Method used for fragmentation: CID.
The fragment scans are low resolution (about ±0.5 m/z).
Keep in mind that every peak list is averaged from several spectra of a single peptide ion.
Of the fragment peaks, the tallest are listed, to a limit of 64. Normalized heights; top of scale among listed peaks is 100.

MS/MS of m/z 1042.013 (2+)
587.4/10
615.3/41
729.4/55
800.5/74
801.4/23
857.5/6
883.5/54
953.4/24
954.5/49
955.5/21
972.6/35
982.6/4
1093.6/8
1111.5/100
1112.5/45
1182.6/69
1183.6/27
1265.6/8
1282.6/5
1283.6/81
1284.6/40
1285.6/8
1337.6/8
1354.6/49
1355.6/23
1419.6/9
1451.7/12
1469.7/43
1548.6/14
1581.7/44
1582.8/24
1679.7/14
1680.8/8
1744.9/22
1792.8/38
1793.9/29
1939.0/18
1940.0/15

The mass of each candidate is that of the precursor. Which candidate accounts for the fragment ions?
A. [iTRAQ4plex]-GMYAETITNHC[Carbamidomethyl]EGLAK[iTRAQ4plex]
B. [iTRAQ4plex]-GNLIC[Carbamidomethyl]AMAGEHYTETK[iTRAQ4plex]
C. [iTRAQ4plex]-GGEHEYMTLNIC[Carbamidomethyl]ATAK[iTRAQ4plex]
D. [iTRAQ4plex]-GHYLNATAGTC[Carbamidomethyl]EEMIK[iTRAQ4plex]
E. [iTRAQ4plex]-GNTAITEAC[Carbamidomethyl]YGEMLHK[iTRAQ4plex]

D.

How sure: 99%
Fragment annotation: 587.4 -> a4; 615.3 -> b4; 729.4 -> b5; 800.5 -> b6; 801.4 -> b6+i; 883.5 -> b7-18; 953.4 -> y6; 954.5 -> b8-18; 955.5 -> b8-18+i; 972.6 -> b8; 1111.5 -> y8; 1112.5 -> y8+i; 1182.6 -> y9; 1183.6 -> y9+i; 1265.6 -> y10-18; 1283.6 -> y10; 1284.6 -> y10+i; 1337.6 -> y11-17; 1354.6 -> y11; 1355.6 -> y11+i; 1419.6 -> b12; 1451.7 -> y12-17; 1548.6 -> b13; 1581.7 -> y13; 1582.8 -> y13+i; 1679.7 -> b14; 1680.8 -> b14+i; 1744.9 -> y14; 1792.8 -> b15; 1793.9 -> b15+i